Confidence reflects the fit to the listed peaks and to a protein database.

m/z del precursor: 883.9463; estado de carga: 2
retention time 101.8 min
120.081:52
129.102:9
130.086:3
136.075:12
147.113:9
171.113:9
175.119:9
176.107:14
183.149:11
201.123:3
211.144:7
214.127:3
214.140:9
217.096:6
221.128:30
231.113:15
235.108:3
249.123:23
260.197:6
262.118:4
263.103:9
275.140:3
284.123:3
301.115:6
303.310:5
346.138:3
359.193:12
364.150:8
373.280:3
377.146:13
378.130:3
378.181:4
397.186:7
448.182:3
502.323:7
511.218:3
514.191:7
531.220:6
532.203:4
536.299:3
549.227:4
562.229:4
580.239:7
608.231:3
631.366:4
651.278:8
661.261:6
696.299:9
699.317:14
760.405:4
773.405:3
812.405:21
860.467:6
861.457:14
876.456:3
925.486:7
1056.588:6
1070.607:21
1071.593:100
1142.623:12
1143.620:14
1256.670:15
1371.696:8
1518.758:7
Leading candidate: FTFDNAPITQ(+0.98)EELIK, 99%
Formula: C81H123N17O27
Precursor error: +0.3 ppm
Share of listed intensity explained: 67%
Backbone bonds with an ion: 12 of 14
Neutral mass: 1765.878 Da
Order not fixed by the main ion series: F1-T2, P7-I8
Ion assignments:
1071.593 → y9
120.081 → F immonium
221.128 → a2
249.123 → b2
231.113 → b2-H2O
1256.670 → y11
1143.620 → y10 iso1
699.317 → int(PITQ(+0.98)EE)
861.457 → y7
377.146 → int(FDN)
1142.623 → y10
183.149 → int(PI-CO)
263.103 → int(FD)
696.299 → b6
129.102 → y1-H2O
147.113 → y1
364.150 → int(TFD)
1371.696 → y12
502.323 → y4
1518.758 → y13
211.144 → int(PI)
301.115 → int(DNA)
260.197 → y2
378.181 → b3-H2O
760.405 → y6
631.366 → y5
536.299 → y9 2+
235.108 → int(FD-CO)
511.218 → b4
130.086 → y1-NH3
448.182 → int(FDNA)
373.280 → y3
346.138 → int(TFD-H2O)
608.231 → b5-NH3

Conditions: The sample was digested using trypsin. Analysis was carried out on Q Exactive HF.